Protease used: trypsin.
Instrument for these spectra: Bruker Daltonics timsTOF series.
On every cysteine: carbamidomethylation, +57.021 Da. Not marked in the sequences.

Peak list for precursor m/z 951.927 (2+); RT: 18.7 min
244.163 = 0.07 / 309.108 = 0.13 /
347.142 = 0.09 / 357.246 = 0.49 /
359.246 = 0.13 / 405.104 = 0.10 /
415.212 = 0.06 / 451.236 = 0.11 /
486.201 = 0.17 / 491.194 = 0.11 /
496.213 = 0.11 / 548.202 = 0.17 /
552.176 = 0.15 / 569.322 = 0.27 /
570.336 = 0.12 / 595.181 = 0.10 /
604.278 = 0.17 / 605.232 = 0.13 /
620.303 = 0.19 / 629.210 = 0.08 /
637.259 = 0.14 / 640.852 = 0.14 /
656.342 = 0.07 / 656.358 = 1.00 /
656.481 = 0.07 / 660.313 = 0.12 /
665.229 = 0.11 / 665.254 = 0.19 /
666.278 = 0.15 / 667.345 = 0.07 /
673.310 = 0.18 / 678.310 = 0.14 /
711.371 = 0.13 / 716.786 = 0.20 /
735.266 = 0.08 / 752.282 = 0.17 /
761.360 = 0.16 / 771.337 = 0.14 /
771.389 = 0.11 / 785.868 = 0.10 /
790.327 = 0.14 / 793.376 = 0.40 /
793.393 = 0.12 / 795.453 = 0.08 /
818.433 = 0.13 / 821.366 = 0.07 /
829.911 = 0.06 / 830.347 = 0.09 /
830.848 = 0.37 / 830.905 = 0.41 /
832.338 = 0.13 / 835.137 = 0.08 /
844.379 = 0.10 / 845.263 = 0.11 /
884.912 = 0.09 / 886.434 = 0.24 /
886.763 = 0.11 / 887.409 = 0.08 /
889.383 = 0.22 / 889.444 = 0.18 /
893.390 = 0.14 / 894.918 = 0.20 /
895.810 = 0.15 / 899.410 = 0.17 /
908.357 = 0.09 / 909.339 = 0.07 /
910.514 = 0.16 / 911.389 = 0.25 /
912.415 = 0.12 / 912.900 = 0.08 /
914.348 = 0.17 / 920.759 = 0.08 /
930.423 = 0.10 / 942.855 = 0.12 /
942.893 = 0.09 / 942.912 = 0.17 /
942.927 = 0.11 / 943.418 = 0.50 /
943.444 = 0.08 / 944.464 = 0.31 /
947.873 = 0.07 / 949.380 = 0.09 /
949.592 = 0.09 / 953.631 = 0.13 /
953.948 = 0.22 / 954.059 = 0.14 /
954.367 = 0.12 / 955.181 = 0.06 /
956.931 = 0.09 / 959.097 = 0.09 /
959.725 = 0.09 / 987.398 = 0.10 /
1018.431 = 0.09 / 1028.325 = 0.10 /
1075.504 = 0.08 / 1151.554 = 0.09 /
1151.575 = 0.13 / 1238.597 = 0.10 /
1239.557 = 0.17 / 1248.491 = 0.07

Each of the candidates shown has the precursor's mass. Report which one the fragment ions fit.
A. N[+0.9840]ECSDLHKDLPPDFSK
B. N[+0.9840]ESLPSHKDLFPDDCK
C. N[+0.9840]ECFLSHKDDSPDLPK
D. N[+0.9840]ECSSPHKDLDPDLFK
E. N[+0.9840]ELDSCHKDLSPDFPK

The answer is N[+0.9840]ECFLSHKDDSPDLPK, option C. b and y ions matched to peaks: 2 for A, 1 for B, 13 for C, 2 for D and 3 for E.

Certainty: 0.98
Fragment assignments:
y2: 244.163
y3: 357.246
b3: 405.104
HKDD internal: 496.213
b4: 552.176
y5: 569.322
a5: 637.259
y6: 656.358
b5: 665.254
y12-H2O++: 667.345
b6-NH3: 735.266
b6: 752.282
y7: 771.389
y14-NH3++: 821.366
y14++: 829.911
b14++: 830.347
parent-H2O++: 942.927
parent-NH3++: 943.418
y10: 1151.575
y11: 1238.597